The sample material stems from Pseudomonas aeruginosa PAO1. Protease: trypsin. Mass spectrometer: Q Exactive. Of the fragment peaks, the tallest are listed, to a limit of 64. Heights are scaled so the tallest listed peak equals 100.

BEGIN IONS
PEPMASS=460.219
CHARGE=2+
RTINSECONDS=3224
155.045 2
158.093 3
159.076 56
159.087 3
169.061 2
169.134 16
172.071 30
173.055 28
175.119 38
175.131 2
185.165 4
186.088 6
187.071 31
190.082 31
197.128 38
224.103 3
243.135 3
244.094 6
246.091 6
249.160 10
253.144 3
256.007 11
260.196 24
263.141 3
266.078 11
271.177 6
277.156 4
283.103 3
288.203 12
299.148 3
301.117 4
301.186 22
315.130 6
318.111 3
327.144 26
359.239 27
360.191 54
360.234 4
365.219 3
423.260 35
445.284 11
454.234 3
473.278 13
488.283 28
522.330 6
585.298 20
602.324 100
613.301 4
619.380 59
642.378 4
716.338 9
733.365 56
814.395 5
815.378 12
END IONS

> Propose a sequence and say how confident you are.
* DAMNEALR 99%

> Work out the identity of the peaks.
158.09 -> y1-NH3, 159.08 -> a2, 169.06 -> b2-H2O, 175.12 -> y1, 187.07 -> b2, 244.09 -> int NE, 246.09 -> int MN, 271.18 -> y2-NH3, 288.20 -> y2, 315.13 -> int NEA, 318.11 -> b3, 359.24 -> y3, 488.28 -> y4, 585.30 -> y5-NH3, 602.32 -> y5, 716.34 -> y6-NH3, 733.37 -> y6

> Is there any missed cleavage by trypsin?
Count: 0.